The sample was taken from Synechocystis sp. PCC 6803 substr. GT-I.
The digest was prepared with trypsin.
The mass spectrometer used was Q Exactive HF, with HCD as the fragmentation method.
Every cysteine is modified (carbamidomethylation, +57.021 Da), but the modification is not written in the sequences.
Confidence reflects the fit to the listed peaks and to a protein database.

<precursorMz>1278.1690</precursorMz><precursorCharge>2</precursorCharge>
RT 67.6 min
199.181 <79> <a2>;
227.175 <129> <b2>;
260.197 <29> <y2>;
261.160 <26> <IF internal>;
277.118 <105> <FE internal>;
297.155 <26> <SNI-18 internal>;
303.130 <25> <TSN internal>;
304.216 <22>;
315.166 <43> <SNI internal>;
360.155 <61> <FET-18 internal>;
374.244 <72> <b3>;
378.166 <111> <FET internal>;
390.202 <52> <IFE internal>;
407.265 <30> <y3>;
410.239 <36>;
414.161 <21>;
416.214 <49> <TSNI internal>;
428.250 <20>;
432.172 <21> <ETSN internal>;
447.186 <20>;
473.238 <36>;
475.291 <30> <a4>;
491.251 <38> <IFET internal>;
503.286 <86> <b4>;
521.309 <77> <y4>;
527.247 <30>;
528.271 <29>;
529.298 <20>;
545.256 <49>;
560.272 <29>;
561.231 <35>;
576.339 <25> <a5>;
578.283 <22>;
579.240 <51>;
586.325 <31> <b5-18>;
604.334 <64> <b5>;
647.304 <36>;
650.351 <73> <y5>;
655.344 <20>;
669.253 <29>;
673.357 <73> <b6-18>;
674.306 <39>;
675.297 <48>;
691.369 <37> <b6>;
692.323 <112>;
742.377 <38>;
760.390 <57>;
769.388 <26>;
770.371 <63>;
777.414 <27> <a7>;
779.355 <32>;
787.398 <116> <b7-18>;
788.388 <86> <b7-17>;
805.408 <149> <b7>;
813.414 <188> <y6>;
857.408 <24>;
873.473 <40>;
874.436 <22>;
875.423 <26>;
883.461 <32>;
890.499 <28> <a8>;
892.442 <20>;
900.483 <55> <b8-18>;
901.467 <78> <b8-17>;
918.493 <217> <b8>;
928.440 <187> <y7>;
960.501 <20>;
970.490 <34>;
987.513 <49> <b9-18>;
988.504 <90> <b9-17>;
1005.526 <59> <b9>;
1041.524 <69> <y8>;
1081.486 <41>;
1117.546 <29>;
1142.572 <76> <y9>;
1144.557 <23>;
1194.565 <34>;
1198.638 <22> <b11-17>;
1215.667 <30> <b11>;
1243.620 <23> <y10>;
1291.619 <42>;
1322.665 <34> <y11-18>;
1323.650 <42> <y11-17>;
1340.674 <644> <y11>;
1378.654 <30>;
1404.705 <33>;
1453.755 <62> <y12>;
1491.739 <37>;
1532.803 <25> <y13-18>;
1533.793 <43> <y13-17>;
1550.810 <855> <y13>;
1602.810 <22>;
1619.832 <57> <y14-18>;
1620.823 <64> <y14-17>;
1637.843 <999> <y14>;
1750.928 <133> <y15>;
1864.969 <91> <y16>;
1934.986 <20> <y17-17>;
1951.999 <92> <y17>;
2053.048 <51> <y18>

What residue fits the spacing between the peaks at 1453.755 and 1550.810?
The separation is 97.055, consistent with proline (P) at residue mass 97.053.

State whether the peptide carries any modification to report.
No modification to report.

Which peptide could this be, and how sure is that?
LIFETSNISPLPTTIDYENFIK - confident, 99%

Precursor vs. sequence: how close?
Error +1.1 ppm vs. calculated m/z 1278.1676.

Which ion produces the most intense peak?
m/z 1637.843 is identified as y14, representing the last 14 residues (SPLPTTIDYENFIK), charge 1+.

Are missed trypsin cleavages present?
There are none.